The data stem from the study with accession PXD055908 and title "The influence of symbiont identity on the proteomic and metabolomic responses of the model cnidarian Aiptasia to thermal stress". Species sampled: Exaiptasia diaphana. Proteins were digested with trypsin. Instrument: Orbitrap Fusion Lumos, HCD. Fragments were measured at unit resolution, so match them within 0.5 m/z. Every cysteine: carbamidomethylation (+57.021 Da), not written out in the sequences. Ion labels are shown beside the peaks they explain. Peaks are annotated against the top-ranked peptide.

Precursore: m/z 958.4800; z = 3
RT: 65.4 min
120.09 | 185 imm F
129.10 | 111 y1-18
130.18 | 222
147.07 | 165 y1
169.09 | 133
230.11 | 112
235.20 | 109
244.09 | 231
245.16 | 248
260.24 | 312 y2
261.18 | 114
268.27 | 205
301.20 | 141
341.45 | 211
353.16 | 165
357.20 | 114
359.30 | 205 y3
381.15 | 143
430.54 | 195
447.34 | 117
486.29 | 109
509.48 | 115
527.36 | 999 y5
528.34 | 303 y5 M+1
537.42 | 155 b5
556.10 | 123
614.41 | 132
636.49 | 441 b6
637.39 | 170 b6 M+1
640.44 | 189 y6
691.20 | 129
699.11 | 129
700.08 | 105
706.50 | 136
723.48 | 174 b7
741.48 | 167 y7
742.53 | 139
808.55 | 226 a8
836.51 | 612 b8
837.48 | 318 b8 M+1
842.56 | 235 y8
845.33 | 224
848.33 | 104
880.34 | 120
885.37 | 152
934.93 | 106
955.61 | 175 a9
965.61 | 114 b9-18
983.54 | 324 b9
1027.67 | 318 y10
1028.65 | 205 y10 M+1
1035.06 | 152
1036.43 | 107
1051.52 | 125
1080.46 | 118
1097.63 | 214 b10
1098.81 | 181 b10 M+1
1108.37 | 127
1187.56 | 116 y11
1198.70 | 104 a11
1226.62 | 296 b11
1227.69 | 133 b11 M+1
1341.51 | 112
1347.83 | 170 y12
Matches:
- [Acetyl]-AARPVVSIFNENGECCGQTTLPAVLK, high, 99%
Mass error: -1.0 ppm; Intensity explained: 59%; Source protein: Large ribosomal subunit protein uL4 C-terminal domain-containing protein (A0A913Y4R5); Position in protein: 2-27; Protein's organism: Exaiptasia diaphana; Observed mass: 2872.418 Da